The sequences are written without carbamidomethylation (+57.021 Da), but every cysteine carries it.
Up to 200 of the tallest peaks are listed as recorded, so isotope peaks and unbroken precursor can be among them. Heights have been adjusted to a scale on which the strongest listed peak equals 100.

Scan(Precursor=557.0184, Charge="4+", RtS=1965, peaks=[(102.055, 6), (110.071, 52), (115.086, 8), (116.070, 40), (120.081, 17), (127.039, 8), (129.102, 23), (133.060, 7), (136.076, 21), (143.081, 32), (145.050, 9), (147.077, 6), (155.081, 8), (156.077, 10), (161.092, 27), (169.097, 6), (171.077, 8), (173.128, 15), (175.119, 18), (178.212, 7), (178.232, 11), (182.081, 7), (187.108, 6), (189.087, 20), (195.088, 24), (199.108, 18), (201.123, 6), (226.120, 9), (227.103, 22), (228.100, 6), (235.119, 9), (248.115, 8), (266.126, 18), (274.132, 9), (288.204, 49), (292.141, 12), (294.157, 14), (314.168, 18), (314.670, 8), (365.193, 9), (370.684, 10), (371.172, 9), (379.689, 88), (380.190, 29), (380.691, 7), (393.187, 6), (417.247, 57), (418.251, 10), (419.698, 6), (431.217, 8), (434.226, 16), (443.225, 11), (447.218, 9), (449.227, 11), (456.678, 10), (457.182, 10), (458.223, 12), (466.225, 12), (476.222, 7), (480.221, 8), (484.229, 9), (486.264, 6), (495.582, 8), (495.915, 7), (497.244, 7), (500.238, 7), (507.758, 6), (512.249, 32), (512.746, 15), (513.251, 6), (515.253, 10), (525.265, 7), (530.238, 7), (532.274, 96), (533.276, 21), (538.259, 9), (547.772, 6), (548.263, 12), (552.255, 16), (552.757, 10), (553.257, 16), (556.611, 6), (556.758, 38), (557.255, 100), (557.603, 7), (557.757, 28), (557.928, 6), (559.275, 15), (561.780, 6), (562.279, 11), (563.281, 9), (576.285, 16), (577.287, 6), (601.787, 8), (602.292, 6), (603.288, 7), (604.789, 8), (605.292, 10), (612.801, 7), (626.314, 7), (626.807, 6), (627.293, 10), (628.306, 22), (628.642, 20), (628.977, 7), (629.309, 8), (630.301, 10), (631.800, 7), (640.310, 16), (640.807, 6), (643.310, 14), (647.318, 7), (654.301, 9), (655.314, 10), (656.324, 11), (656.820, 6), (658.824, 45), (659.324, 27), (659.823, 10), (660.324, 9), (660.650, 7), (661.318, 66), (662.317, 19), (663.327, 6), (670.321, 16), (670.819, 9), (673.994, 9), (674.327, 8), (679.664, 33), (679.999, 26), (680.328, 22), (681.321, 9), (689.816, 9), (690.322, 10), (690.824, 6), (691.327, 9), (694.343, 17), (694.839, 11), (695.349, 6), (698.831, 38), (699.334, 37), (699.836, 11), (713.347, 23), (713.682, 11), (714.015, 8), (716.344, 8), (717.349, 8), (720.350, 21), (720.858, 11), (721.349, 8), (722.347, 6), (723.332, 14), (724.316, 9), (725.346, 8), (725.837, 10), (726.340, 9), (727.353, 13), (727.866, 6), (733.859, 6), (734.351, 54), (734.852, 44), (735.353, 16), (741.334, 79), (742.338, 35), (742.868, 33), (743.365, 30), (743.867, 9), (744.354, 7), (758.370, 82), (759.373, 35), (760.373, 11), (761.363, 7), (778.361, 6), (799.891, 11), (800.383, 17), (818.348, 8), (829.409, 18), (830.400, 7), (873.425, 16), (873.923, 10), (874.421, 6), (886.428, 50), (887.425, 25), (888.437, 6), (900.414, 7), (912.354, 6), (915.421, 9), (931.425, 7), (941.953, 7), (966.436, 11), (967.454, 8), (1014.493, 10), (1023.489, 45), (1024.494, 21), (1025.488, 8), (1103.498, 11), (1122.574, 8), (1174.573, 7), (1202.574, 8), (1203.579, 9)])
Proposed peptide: STGPHFNPAGHVHGAPEDEIR
Confidence: high
Modified residues: none | Theoretical neutral mass: 2224.0410 Da | Intensity explained: 66% | Cleavages seen: 19 of 20 | Precursor neutral mass: 2224.044 Da | Residues whose order the peaks leave open: G10-H11
Interpreted peaks: 175.119: y1 | 288.204: y2 | 417.247: y3 | 532.274: y4 | 661.318: y5 | 758.370: y6 | 379.689: y6++ | 829.409: y7 | 886.428: y8 | 1023.489: y9 | 512.249: y9++ | 561.780: y10++ | 658.824: y12++ | 694.343: y13++ | 742.868: y14++ | 495.582: y14+++ | 799.891: y15++ | 873.425: y16++ | 941.953: y17++ | 628.306: y17+++ | 660.650: y18+++ | 679.664: y19+++ | 713.347: y20+++ | 189.087: b2 | 480.221: b5 | 627.293: b6 | 741.334: b7 | 371.172: b7++ | 419.698: b8++ | 1103.498: b11 | 552.255: b11++ | 1202.574: b12 | 601.787: b12++ | 670.321: b13++ | 447.218: b13+++ | 698.831: b14++ | 466.225: b14+++ | 734.351: b15++ | 515.253: y4-NH3 | 643.310: y5-H2O | 370.684: y6-H2O++ | 733.859: y14-H2O++ | 171.077: b2-H2O | 228.100: b3-H2O | 690.322: b14-NH3++ | 725.346: b15-H2O++ | 725.837: b15-NH3++ | 161.092: a2 | 1174.573: a12 | 155.081: internal GP | 169.097: internal PA | 195.088: internal GH | 199.108: internal PE-CO | 226.120: internal PAG | 227.103: internal PE | 235.119: internal PH | 266.126: internal AGH | 292.141: internal GPH | 294.157: internal GHV | 365.193: internal AGHV | 393.187: internal TGPH | 431.217: internal GHVH | 102.055: immonium E | 110.071: immonium H | 120.081: immonium F | 380.190: y6++ iso1 | 380.691: y6++ iso2 | 418.251: y3 iso1 | 495.915: y14+++ iso1 | 512.746: y9++ iso1 | 513.251: y9++ iso2 | 533.276: y4 iso1 | 552.757: b11++ iso1 | 602.292: b12++ iso1 | 628.642: y17+++ iso1 | 628.977: y17+++ iso2 | 629.309: y17+++ iso3 | 659.324: y12++ iso1 | 659.823: y12++ iso2 | 660.324: y12++ iso3 | 662.317: y5 iso1 | 670.819: b13++ iso1 | 679.999: y19+++ iso1 | 680.328: y19+++ iso2 | 690.824: b14-NH3++ iso1 | 691.327: b14-NH3++ iso2 | 694.839: y13++ iso1 | 699.334: b14++ iso1 | 699.836: b14++ iso2 | 713.682: y20+++ iso1 | 714.015: y20+++ iso2 | 726.340: b15-NH3++ iso1 | 734.852: b15++ iso1 | 735.353: b15++ iso2 | 742.338: b7 iso1 | 743.365: y14++ iso1 | 743.867: y14++ iso2 | 759.373: y6 iso1 | 760.373: y6 iso2 | 873.923: y16++ iso1 | 874.421: y16++ iso2 | 887.425: y8 iso1 | 1024.494: y9 iso1 | 1203.579: b12 iso1

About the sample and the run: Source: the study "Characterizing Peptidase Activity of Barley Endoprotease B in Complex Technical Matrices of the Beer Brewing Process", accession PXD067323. Species listed for the study: Hordeum vulgare subsp. vulgare and Komagataella phaffii. Digestion protocol: none (no protease). Run on Orbitrap Fusion Lumos, fragmented with HCD.